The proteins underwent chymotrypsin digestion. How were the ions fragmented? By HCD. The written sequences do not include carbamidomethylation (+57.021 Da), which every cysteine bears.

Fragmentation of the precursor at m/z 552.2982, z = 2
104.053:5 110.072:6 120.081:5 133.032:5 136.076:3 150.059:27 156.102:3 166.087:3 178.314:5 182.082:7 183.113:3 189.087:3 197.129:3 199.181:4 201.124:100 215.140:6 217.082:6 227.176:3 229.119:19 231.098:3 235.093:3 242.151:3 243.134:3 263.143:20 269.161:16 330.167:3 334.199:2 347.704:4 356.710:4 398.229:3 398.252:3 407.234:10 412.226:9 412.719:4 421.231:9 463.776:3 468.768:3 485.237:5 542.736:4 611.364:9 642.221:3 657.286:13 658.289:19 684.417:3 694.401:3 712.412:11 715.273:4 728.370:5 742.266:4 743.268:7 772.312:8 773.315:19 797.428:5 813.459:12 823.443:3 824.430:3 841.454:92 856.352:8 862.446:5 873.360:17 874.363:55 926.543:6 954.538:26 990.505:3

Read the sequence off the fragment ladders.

Given a precursor m/z of 552.2982 and a charge of 2+, the neutral mass equals 1102.582 Da.

y ions, from the C-terminus, starting at water plus a proton (19.018):
y1 150.059: +131.041 = M
y2 263.143: +113.084 = L/I
y 862.446: +599.303 = a gap of unknown composition
y 990.505: +128.059 = Q
Final y -> MH+: 113.08 = L/I

b ions read from the N-terminal end; the starting point is a proton (1.007):
b2 242.151: +241.144 = a gap that may be L/I + Q (this step gives no order)
b3 398.252: +156.101 = R
b5 611.364: +213.112 = a gap that may be G + R, or N + V (this step gives no order)
b6 712.412: +101.048 = T
b7 841.454: +129.042 = E
b8 954.538: +113.084 = L/I
Remaining mass between the last b ion and MH+ - H2O: 131.04 = M

From these steps alone: LQR[213.112 Da]TELM. Each L may be isoleucine.

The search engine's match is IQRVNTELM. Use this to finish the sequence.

VN weighs 213.111, for the gap of 213.112.
Peptide mass: 1102.580 Da (calculated).

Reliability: 99%
Peak assignments: 104.053 [immonium M], 150.059 [y1], 242.151 [b2], 263.143 [y2], 347.704 [b6-18^2], 356.710 [b6^2], 398.252 [b3], 412.226 [b7-18^2], 412.719 [b7-17^2], 421.231 [b7^2], 468.768 [b8-18^2], 611.364 [b5], 684.417 [a6], 694.401 [b6-18], 712.412 [b6], 813.459 [a7], 823.443 [b7-18], 824.430 [b7-17], 841.454 [b7], 862.446 [y7], 926.543 [a8], 954.538 [b8], 990.505 [y8]